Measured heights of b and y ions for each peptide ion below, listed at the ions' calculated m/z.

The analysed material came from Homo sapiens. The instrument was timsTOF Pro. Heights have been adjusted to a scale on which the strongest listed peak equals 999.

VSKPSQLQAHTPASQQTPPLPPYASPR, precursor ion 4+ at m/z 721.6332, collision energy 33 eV
[394.208, 999] = y7 2+
[787.410, 838] = y7
[547.803, 806] = y10 2+
[345.682, 459] = y6 2+
[690.357, 287] = y6
[272.172, 280] = y2
[780.910, 266] = b15 2+
[1076.585, 252] = b10
[589.320, 249] = b11 2+
[450.751, 242] = y8 2+
[430.241, 224] = y4
[673.365, 224] = b13 2+
[1049.058, 224] = b20 2+
[1094.599, 224] = y10
[593.304, 214] = y5
[499.287, 196] = b5
[538.796, 193] = b10 2+
[844.939, 175] = b16 2+
[412.255, 168] = b4
[598.327, 165] = y11 2+
[662.356, 158] = y12 2+
[740.430, 144] = b7
[315.203, 133] = b3
[499.277, 133] = y9 2+
[895.463, 133] = b17 2+
[868.489, 105] = b8
[900.494, 102] = y8
[716.881, 81] = b14 2+
[997.547, 70] = y9
[1195.647, 39] = y11
[1177.632, 35] = b11

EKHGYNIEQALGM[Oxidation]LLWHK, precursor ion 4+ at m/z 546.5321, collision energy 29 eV
[470.251, 999] = y3
[284.172, 677] = y2
[583.335, 650] = y4
[670.833, 650] = b12 2+
[900.476, 650] = y7
[422.231, 630] = y6 2+
[542.802, 617] = y9 2+
[696.419, 617] = y5
[507.284, 583] = y8 2+
[486.233, 563] = b8 2+
[450.742, 530] = y7 2+
[1340.659, 530] = b12
[585.781, 510] = b10 2+
[606.832, 436] = y10 2+
[1084.597, 429] = y9
[744.351, 422] = b13 2+
[452.225, 409] = b4
[615.289, 375] = b5
[1013.560, 375] = y8
[421.711, 355] = b7 2+
[729.331, 355] = b6
[671.353, 309] = y11 2+
[550.262, 288] = b9 2+
[642.323, 228] = b11 2+
[1170.554, 215] = b10
[842.416, 208] = b7
[843.455, 181] = y6
[395.204, 154] = b3
[1454.782, 154] = y12
[971.458, 134] = b8
[1099.517, 67] = b9

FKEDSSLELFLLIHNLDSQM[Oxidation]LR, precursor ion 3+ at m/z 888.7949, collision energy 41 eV
[565.275, 999] = y9 2+
[808.435, 961] = y13 2+
[520.240, 848] = b4
[1195.107, 848] = y20 2+
[435.238, 782] = y3
[992.483, 782] = y8
[836.951, 763] = b14 2+
[650.329, 744] = y5
[694.304, 707] = b6
[621.817, 698] = y10 2+
[1245.633, 659] = b21 2+
[878.440, 641] = y7
[711.879, 603] = b12 2+
[525.261, 594] = b9 2+
[986.040, 584] = y16 2+
[276.171, 556] = b2
[563.297, 556] = y4
[655.337, 556] = b11 2+
[1049.515, 556] = b9
[1051.544, 528] = b18 2+
[1129.542, 528] = y9
[936.431, 500] = b8
[1008.028, 481] = b17 2+
[1029.556, 452] = y17 2+
[929.498, 415] = y15 2+
[607.272, 405] = b5
[765.356, 405] = y6
[1309.667, 405] = b11
[893.972, 358] = b15 2+
[734.901, 330] = y12 2+
[405.213, 311] = b3
[678.359, 283] = y11 2+
[1073.072, 283] = y18 2+
[1242.626, 273] = y10
[807.388, 264] = b7
[1189.091, 245] = b20 2+
[1130.586, 104] = y19 2+
[1196.583, 104] = b10

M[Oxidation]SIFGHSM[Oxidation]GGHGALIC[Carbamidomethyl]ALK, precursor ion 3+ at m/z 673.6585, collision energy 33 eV
[836.408, 999] = y16 2+
[980.396, 868] = b9
[892.950, 729] = y17 2+
[331.234, 720] = y3
[880.389, 712] = b17 2+
[520.289, 663] = y10 2+
[734.363, 639] = y14 2+
[548.800, 614] = y11 2+
[764.855, 598] = b15 2+
[235.075, 590] = b2
[348.159, 549] = b3
[604.349, 516] = y5
[708.313, 508] = b14 2+
[616.253, 491] = b12 2+
[552.249, 459] = b5
[345.157, 434] = b6 2+
[762.874, 434] = y15 2+
[587.742, 426] = b11 2+
[622.318, 410] = y12 2+
[936.466, 410] = y18 2+
[651.771, 385] = b13 2+
[491.779, 377] = y9 2+
[982.550, 377] = y9
[845.491, 360] = y8
[788.470, 352] = y7
[495.227, 344] = b4
[665.834, 328] = y13 2+
[717.433, 270] = y6
[1037.418, 188] = b10
[1096.593, 188] = y11
[491.265, 180] = y4
[689.308, 180] = b6
[923.375, 172] = b8

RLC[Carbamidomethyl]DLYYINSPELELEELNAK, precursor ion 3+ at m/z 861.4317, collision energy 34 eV
[642.838, 999] = y11 2+
[821.397, 778] = b6
[703.362, 534] = y6
[816.446, 427] = y7
[686.354, 408] = y12 2+
[574.320, 400] = y5
[492.734, 383] = b7 2+
[649.814, 334] = b10 2+
[940.467, 309] = b15 2+
[430.223, 307] = b3
[743.375, 298] = y13 2+
[545.250, 279] = b4
[1097.545, 252] = b8
[1069.509, 246] = b17 2+
[549.276, 238] = b8 2+
[606.298, 235] = b9 2+
[698.340, 219] = b11 2+
[819.403, 208] = b13 2+
[945.489, 205] = y8
[1284.668, 203] = y11
[332.193, 200] = y3
[473.248, 197] = y8 2+
[1211.588, 189] = b9
[1485.743, 186] = y13
[218.150, 183] = y2
[658.334, 181] = b5
[529.790, 178] = y9 2+
[1058.573, 178] = y9
[762.861, 175] = b12 2+
[984.461, 175] = b7
[1187.615, 175] = y10
[411.202, 172] = b6 2+
[1004.988, 167] = b16 2+
[445.277, 148] = y4
[799.917, 145] = y14 2+
[881.449, 134] = y15 2+
[883.925, 118] = b14 2+
[1213.593, 115] = y20 2+
[1126.051, 112] = b18 2+
[1371.700, 107] = y12
[1598.827, 74] = y14
[1157.051, 60] = y19 2+
[1218.591, 60] = b20 2+
[1298.620, 27] = b10

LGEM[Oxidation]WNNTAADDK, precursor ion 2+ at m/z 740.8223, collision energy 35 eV
[620.289, 999] = y6
[848.374, 941] = y8
[300.155, 766] = b3
[1034.454, 669] = y9
[633.270, 650] = b5
[262.140, 640] = y2
[734.332, 630] = y7
[377.167, 611] = y3
[448.204, 611] = y4
[519.241, 562] = y5
[447.191, 553] = b4
[861.356, 514] = b7
[1181.489, 388] = y10
[747.313, 291] = b6
[1219.505, 281] = b11
[1104.478, 213] = b10
[1367.553, 213] = y12
[962.404, 107] = b8

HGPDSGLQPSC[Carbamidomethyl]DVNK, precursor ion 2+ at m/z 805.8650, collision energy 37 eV
[261.156, 999] = y2
[664.305, 801] = b7
[494.199, 604] = b5
[1204.563, 494] = y11
[360.224, 472] = y3
[947.425, 450] = y8
[635.282, 439] = y5
[792.363, 439] = b8
[1416.642, 406] = y13
[819.367, 384] = y7
[407.167, 296] = b4
[1060.509, 285] = y9
[889.416, 252] = b9
[1251.506, 132] = b12
[1136.479, 110] = b11

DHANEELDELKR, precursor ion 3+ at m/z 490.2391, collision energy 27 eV
[660.367, 999] = y5
[567.216, 862] = b5
[583.752, 740] = b10 2+
[696.258, 697] = b6
[1053.412, 518] = b9
[253.093, 474] = b2
[545.341, 474] = y4
[438.173, 453] = b4
[324.130, 431] = b3
[773.452, 431] = y6
[647.799, 367] = b11 2+
[809.342, 359] = b7
[902.494, 345] = y7
[416.298, 280] = y3
[608.812, 216] = y10 2+
[303.214, 208] = y2
[1031.537, 194] = y8

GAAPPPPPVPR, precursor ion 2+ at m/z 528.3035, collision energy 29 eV
[759.451, 999] = y7
[662.398, 822] = y6
[468.293, 770] = y4
[856.504, 624] = y8
[565.346, 510] = y5
[371.240, 354] = y3
[394.208, 323] = b5

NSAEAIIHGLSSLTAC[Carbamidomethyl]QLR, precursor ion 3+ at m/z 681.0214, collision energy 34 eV
[820.451, 999] = y15 2+
[671.848, 585] = y12 2+
[647.329, 425] = y5
[324.168, 379] = y5 2+
[748.377, 379] = y6
[374.692, 363] = y6 2+
[503.769, 363] = b10 2+
[884.972, 363] = y16 2+
[576.292, 359] = y4
[1035.525, 324] = y9
[473.199, 297] = b5
[733.386, 289] = b15 2+
[728.390, 277] = y13 2+
[416.262, 258] = y3
[948.493, 258] = y8
[431.234, 238] = y7 2+
[647.344, 230] = b13 2+
[590.801, 215] = b12 2+
[697.867, 215] = b14 2+
[547.285, 199] = b11 2+
[784.932, 187] = y14 2+
[964.007, 187] = y18 2+
[603.319, 183] = y11 2+
[1180.596, 183] = b12
[699.367, 172] = b7
[1342.690, 129] = y12
[586.283, 117] = b6
[1455.774, 105] = y13
[447.227, 101] = b9 2+
[920.491, 101] = y17 2+
[1148.609, 98] = y10
[813.401, 90] = b16 2+
[861.461, 82] = y7
[402.162, 39] = b4
[836.426, 39] = b8
[1205.631, 39] = y11

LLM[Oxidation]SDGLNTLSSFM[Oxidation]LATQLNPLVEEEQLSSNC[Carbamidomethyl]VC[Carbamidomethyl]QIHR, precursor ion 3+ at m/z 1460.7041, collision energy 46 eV
[815.875, 999] = y13 2+
[1156.542, 585] = y19 2+
[1099.520, 486] = y18 2+
[553.320, 450] = y4
[994.452, 450] = y16 2+
[1074.550, 414] = b10
[576.270, 351] = b5
[944.917, 342] = y15 2+
[1173.525, 297] = y9
[1493.215, 297] = y25 2+
[746.375, 279] = b7
[461.243, 261] = b4
[961.466, 126] = b9